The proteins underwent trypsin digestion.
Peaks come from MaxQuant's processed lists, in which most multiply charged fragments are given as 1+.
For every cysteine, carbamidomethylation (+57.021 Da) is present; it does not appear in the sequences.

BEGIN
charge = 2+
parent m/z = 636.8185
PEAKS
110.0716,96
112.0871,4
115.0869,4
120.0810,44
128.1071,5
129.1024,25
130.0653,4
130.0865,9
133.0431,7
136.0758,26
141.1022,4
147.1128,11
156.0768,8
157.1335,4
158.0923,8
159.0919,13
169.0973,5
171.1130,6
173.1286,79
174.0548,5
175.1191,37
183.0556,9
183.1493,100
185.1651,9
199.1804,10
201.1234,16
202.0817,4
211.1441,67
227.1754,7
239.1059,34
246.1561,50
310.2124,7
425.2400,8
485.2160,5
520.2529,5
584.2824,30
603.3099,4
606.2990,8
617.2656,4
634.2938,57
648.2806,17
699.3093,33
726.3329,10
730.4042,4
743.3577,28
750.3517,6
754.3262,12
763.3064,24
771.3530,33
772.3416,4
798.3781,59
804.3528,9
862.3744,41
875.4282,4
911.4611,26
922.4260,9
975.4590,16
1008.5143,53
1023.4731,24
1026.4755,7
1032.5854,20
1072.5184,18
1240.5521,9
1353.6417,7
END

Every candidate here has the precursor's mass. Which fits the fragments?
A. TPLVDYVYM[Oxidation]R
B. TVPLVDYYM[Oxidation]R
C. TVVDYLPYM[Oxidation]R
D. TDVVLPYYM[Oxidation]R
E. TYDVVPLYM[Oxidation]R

Pick B, TVPLVDYYM[Oxidation]R.

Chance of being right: 99%
Identified fragments:
- a2, 173.1286
- y6-64, 798.3781
- y8-64, 1008.5143
- y6, 862.3744
- y1, 175.1191
- y5-64, 699.3093
- y4-64, 584.2824
- y7-64, 911.4611
- imm(Y), 136.0758
- y5, 763.3064
- y8, 1072.5184
- y4, 648.2806
- b2, 201.1234
- y7, 975.4590
- y1-17, 158.0923
- int(PLVD), 425.2400
- int(VPL), 310.2124
- y3, 485.2160
- imm(R-17), 112.0871